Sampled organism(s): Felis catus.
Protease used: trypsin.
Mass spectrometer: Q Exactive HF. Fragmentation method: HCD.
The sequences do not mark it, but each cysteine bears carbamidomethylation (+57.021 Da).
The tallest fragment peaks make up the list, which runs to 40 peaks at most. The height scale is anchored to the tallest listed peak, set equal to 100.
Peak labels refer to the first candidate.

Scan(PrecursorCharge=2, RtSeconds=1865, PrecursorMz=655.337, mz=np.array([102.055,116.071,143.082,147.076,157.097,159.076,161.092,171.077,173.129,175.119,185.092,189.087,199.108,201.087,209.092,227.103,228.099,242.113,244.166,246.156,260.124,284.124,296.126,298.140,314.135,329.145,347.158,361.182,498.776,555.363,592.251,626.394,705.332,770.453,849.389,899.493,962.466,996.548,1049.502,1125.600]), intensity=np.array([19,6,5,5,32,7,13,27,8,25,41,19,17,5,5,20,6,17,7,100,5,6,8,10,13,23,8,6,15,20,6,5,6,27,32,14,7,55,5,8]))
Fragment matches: y10 = 996.548 | b2 = 185.092 | a2 = 157.097 | y8 = 770.453 | y1 = 175.119 | y5 = 555.363 | imm(E) = 102.055 | y10++ = 498.776 | y9 = 899.493 | b3 = 314.135 | y11 = 1125.600 | b3-H2O = 296.126 | internal PEG = 284.124 | y6 = 626.394
Leading candidate: SPEPEGSAPALVR, very strong
Mods: none | Molecular formula: C56H92N16O20 | Calculated monoisotopic mass: 1308.6674 Da | Cleavages seen: 7 of 12 | Precursor neutral mass: 1308.659 Da
Another precursor seems to contribute: TSASIGSLCADAR (2+), giving b2 = 189.087 | y2 = 246.156 | b3 = 260.124 | b4 = 347.158 | y3 = 361.182 | y5 = 592.251 | y6 = 705.332 | y8 = 849.389 | y10 = 1049.502